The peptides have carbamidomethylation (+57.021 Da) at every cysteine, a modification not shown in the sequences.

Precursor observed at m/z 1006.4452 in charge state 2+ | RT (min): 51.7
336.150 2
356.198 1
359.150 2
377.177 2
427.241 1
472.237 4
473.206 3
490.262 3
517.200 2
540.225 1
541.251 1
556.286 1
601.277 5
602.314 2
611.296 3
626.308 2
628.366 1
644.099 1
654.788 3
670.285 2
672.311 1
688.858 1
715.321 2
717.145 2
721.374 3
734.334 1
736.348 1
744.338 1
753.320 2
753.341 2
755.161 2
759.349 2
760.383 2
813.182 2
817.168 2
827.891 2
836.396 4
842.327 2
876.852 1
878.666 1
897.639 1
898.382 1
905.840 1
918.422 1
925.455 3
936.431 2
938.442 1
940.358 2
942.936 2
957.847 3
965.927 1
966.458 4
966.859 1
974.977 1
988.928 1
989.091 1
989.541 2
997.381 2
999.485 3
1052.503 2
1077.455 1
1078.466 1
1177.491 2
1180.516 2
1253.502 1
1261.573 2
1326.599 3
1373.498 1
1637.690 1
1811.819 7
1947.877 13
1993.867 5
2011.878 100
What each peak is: 2011.878 [precursor] | 1811.819 [y16] | 601.277 [b6] | 472.237 [b5] | 490.262 [y4] | 377.177 [y3] | 936.431 [b9] | 753.320 [b14-NH3^2+] | 359.150 [b4] | 1177.491 [y10] | 918.422 [b9-H2O] | 1253.502 [b12-H2O]
Best hit: AETGLESFTMGM(ox)NHLSDR - 45% / AETGLESFTM(ox)GMNHLSDR - 40%
The fragments leave the site open.
Precursor neutral mass: 2010.876 Da

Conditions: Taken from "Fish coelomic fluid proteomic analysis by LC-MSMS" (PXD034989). Protease used: trypsin. Acquired on timsTOF Pro.